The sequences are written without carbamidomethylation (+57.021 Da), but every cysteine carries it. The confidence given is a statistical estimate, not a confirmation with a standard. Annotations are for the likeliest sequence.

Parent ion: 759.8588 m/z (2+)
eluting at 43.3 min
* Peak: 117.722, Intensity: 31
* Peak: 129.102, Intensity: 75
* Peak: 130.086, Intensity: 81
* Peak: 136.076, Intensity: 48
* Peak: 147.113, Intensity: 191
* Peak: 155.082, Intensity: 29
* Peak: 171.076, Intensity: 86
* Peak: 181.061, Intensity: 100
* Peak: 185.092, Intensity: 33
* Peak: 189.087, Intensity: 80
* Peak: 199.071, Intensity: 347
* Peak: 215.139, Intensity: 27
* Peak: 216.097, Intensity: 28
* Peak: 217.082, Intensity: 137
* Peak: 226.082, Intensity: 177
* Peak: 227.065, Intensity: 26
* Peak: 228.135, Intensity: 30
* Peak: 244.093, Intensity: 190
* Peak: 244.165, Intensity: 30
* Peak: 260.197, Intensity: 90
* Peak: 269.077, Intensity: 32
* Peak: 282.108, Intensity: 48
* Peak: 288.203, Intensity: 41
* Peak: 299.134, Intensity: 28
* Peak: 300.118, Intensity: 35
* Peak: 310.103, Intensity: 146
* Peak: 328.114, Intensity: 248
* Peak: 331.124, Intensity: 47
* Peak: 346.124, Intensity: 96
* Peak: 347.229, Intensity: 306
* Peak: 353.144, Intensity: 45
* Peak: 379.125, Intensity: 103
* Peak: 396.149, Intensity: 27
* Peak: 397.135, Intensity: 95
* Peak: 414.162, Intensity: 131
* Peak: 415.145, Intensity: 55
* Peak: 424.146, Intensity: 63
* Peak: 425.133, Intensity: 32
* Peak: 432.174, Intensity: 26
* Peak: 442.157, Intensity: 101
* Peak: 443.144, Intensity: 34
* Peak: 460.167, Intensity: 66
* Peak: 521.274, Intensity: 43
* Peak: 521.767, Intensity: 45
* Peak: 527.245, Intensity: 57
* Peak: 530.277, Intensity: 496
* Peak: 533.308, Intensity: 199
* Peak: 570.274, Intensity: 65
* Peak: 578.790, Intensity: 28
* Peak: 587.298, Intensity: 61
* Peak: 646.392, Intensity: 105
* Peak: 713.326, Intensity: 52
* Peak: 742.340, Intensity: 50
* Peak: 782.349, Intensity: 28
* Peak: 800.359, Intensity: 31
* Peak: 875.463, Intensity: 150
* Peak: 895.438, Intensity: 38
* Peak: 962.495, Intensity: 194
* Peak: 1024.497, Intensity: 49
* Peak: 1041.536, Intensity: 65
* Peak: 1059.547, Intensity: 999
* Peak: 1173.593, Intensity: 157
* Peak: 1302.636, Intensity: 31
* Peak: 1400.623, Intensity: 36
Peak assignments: 147.113 y1 +K, 260.197 y2 +I, 347.229 y3 +S, 533.308 y4 +W, 646.392 y5 +L, 875.463 y7 +ND, 962.495 y8 +S, 1059.547 y9 +P, 530.277 y9++, 1173.593 y10 +N, 587.298 y10++, 1302.636 y11 +E, 217.082 b2 +ES, 346.124 b3 +E, 460.167 b4 +N, 129.102 y1-H2O, 130.086 y1-NH3, 1041.536 y9-H2O, 521.274 y9-H2O++, 521.767 y9-NH3++, 578.790 y10-NH3++, 199.071 b2-H2O, 328.114 b3-H2O, 442.157 b4-H2O, 443.144 b4-NH3, 189.087 a2, 432.174 a4, 185.092 int(PS), 216.097 int(EN-CO), 226.082 int(EN-H2O), 244.093 int(EN), 299.134 int(NPS), 331.124 int(SEN), 414.162 int(PSND), 527.245 int(PSNDL), 713.326 int(PSNDLW)
Best candidate: ESENPSNDLWSIK
Probability correct: 0.99
Mods: none; Chemical formula: C65H99N17O25; Monoisotopic mass: 1517.6998 Da; Precursor error: +2.1 ppm; Matched intensity: 78%; Taxon: Psylliodes chrysocephalus

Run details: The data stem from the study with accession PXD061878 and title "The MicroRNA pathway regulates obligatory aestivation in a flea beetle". Organism of origin: Psylliodes chrysocephalus. Conditions of this sample: material: whole body, adult females (pool of 4). The protein sample was treated with trypsin for digestion. MS2 spectra: HCD, acquired on Q Exactive.